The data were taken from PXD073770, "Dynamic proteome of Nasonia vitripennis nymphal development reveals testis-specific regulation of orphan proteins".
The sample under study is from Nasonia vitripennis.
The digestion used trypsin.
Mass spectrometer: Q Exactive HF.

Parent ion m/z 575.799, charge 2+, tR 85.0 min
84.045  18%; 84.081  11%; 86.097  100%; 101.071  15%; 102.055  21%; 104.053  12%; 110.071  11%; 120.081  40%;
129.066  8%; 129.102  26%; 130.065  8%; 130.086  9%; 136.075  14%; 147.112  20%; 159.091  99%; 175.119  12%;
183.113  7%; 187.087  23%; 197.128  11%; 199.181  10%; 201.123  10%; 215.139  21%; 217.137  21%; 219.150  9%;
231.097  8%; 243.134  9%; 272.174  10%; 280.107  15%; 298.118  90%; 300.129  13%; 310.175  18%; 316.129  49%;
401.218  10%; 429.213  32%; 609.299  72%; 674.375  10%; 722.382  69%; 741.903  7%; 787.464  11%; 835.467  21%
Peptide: (ac)-SWLLGNQYK
How sure: very high
Other contenders: nothing close
Cleavages seen: 5 of 8 | Protein: AAA+ ATPase domain-containing protein (100121271, A0A7M7G5H3) | Species: Nasonia vitripennis | Measured neutral mass: 1149.583 Da | Order not shown by the fragments: S1-W2, G5-Q7
What each peak is:
- L/I immonium, 86.097
- W immonium, 159.091
- b2-H2O, 298.118
- y5, 609.299
- y6, 722.382
- b2, 316.129
- b3, 429.213
- y1-H2O, 129.102
- y7, 835.467
- a1, 102.055
- y1, 147.112
- y2, 310.175
- Q-NH3 immonium, 84.045
- Q immonium, 101.071
- Y immonium, 136.075
- internal-GNQ, 300.129
- K-NH3 immonium, 84.081
- a3, 401.218
- y1-NH3, 130.086